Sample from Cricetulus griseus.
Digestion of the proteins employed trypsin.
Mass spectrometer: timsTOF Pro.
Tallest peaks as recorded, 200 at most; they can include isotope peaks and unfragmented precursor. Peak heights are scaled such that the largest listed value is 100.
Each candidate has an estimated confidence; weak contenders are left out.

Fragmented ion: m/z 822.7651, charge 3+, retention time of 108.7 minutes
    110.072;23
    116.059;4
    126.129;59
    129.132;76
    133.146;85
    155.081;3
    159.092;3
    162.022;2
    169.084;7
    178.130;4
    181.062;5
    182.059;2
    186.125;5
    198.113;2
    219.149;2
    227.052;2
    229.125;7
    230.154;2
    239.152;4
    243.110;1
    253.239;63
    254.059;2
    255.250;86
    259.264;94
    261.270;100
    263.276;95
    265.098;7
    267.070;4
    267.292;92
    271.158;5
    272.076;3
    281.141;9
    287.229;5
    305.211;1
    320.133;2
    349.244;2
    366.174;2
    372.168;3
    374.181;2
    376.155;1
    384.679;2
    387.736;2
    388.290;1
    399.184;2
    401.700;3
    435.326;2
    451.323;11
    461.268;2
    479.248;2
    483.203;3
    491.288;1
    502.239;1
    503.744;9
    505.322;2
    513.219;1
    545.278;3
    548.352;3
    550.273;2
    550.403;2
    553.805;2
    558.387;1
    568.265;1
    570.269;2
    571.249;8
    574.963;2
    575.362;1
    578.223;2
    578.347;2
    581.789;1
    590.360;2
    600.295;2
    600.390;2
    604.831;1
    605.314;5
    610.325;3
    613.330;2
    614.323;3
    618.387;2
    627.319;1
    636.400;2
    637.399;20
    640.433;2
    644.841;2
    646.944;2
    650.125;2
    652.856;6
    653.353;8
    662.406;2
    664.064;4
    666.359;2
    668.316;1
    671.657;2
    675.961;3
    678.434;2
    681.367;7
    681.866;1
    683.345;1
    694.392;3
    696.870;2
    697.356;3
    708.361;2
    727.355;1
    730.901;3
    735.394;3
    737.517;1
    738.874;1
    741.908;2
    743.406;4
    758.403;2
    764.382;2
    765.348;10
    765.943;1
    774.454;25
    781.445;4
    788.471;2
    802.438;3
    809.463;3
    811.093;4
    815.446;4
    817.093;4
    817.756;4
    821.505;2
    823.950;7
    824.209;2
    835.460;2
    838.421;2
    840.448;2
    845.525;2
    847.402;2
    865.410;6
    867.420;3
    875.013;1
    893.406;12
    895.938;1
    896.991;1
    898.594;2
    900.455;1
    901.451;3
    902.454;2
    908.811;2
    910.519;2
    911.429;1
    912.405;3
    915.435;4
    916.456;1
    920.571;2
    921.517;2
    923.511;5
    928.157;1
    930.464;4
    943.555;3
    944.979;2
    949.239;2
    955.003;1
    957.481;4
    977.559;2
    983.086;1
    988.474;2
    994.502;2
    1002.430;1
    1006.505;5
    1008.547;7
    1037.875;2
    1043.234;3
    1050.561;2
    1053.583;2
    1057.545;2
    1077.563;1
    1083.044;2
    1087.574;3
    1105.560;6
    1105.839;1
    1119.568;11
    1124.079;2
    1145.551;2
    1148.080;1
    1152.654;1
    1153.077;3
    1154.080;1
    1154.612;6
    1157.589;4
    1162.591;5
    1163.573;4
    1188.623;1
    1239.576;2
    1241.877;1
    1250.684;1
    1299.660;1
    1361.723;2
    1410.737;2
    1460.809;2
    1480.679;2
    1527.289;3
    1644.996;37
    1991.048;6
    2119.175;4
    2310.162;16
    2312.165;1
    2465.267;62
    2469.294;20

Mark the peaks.
451.323 y1 +K(tmtpro) | 637.399 y2 +W | 774.454 y3 +H | 387.736 y3++ | 921.517 y4 +F | 461.268 y4++ | 1008.547 y5 +S | 652.856 y8++ +PAQ | 1361.723 y9 +G | 681.367 y9++ | 1460.809 y10 +V | 730.901 y10++ | 605.314 b3 +(tmtpro)-GDQ | 765.348 b4 +C(cam) | 893.406 b5 +Q | 1006.505 b6 +L | 1105.560 b7 +V | 1162.591 b8 +G | 915.435 b14++ | 1119.568 y6-NH3 | 988.474 b6-H2O | 1087.574 b7-H2O | 1145.551 b8-NH3 | 865.410 a5 | 1077.563 a7 | 817.093 prec-NH3+++ | 110.072 H immonium | 159.092 W immonium | 126.129 reporter | 129.132 reporter | 133.146 reporter | 653.353 y8++ isotope | 681.866 y9++ isotope

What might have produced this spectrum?
- (tmtpro)-GDQC(cam)QLVGPAQSFHWK(tmtpro) (99%)

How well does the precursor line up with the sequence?
m/z calculated: 822.7663. Resulting error: -1.5 ppm.

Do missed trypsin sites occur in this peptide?
The peptide contains none.